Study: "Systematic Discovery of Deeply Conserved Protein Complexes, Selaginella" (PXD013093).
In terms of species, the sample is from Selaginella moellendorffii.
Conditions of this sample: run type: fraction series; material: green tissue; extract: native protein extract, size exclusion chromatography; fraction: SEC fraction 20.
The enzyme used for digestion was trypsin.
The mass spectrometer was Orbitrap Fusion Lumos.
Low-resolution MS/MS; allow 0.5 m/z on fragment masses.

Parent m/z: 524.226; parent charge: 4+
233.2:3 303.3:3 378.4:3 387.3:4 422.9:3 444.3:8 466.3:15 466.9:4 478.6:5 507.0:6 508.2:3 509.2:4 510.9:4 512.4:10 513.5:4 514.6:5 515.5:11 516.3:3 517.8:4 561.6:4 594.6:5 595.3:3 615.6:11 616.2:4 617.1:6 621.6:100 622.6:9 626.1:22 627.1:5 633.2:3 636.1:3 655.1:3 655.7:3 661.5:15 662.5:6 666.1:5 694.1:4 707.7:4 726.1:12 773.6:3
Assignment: MTPGEQEAESPHSQEGDHK (confidence 99%)
Modified residues: none
Bonds covered: 4 of 18
Organism: Selaginella moellendorffii
Neutral mass: 2092.875 Da
Peak identities:
233.2 b2
517.8 y9(2+)
621.6 y17(3+)
626.1 y11(2+) or b6-H2O
661.5 y12(2+)
726.1 y13(2+)